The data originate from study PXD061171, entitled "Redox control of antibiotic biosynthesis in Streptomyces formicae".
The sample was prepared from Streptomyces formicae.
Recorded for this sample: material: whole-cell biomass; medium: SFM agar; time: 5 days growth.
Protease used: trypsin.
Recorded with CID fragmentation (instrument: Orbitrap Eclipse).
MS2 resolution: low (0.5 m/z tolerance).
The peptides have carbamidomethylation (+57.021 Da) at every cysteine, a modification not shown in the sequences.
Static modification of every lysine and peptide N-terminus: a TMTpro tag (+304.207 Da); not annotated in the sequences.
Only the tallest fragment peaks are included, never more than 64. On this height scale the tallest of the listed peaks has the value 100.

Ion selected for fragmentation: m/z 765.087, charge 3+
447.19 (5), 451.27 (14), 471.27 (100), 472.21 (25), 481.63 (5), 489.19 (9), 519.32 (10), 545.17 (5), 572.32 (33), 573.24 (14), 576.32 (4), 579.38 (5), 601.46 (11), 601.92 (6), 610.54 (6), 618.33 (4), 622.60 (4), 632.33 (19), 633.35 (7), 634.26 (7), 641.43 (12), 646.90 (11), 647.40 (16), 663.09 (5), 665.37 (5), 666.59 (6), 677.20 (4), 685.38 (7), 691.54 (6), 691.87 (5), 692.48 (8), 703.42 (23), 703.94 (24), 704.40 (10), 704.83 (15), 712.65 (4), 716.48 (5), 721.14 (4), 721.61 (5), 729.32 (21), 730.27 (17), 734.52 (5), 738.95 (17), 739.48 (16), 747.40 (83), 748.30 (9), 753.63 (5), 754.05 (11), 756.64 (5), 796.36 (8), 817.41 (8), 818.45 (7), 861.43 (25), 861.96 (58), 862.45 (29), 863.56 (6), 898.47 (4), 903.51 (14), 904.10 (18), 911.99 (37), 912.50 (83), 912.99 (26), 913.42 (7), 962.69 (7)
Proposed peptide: FLGLQVGCILANMTPAQR
Probability correct: 90%
Mods: only the fixed ones
Molecular formula: C95[13C]7H170N26[15N]2O27S2
Matched intensity: 39%
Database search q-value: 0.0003
Source protein: Protein translocase subunit SecA (secA, A0A291Q9L4)
Location: 147-164
Species: Streptomyces formicae
Measured neutral mass: 2292.239 Da
Order not fixed by the main ion series: F1-V6, G7-I9, L10-A11, N12-M13, P15-R18
Fragment matches:
447.19 5 ?
451.27 14 ?
471.27 100 y4
472.21 25 y4 M+1
481.63 5 ?
489.19 9 ?
519.32 10 ?
545.17 5 ?
572.32 33 y5
573.24 14 y5 M+1
576.32 4 ?
579.38 5 ?
601.46 11 ?
601.92 6 ?
610.54 6 ?
618.33 4 ?
622.60 4 ?
632.33 19 ?
633.35 7 ?
634.26 7 ?
641.43 12 ?
646.90 11 b9++
647.40 16 ?
663.09 5 ?
665.37 5 ?
666.59 6 ?
677.20 4 ?
685.38 7 y6-H2O
691.54 6 ?
691.87 5 ?
692.48 8 ?
703.42 23 y6 or b10++
703.94 24 ?
704.40 10 ?
704.83 15 ?
712.65 4 ?
716.48 5 ?
721.14 4 ?
721.61 5 ?
729.32 21 ?
730.27 17 ?
734.52 5 ?
738.95 17 b11++
739.48 16 ?
747.40 83 ?
748.30 9 ?
753.63 5 ?
754.05 11 ?
756.64 5 ?
796.36 8 ?
817.41 8 y7
818.45 7 ?
861.43 25 ?
861.96 58 b13++
862.45 29 ?
863.56 6 ?
898.47 4 ?
903.51 14 ?
904.10 18 ?
911.99 37 ?
912.50 83 b14++
912.99 26 ?
913.42 7 ?
962.69 7 b6